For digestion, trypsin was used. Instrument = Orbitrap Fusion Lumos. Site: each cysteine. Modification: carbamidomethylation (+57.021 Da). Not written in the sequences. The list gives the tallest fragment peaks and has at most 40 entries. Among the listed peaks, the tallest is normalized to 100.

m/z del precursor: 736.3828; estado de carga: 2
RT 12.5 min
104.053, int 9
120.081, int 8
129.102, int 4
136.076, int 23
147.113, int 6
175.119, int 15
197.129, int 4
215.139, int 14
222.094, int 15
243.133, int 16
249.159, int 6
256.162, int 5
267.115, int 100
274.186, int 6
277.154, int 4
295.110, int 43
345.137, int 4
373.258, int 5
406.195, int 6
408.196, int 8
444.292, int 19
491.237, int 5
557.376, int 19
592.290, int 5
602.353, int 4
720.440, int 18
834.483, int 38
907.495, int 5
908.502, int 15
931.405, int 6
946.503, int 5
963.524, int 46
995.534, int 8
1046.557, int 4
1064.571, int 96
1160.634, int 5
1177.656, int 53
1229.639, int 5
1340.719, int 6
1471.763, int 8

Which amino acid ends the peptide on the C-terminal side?
R, that is, arginine.

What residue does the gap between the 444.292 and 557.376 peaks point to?
gap=113.084; residue=leucine or isoleucine (L/I); residue mass=113.084

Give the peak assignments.
  175.119 y1
  274.186 y2
  373.258 y3
  444.292 y4
  557.376 y5
  720.440 y6
  834.483 y7
  963.524 y8
  1064.571 y9
  1177.656 y10
  1340.719 y11
  295.110 b2
  408.196 b3
  946.503 y8-NH3
  1046.557 y9-H2O
  1160.634 y10-NH3
  491.237 b4-H2O
  267.115 a2
  1471.763 prec
  197.129 internal LT-H2O
  215.139 internal LT
  249.159 internal YL-CO
  277.154 internal YL
  345.137 internal TEN
  104.053 M immonium
  136.076 Y immonium

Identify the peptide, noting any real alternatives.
{"MYLTENYIAVVR": 0.99}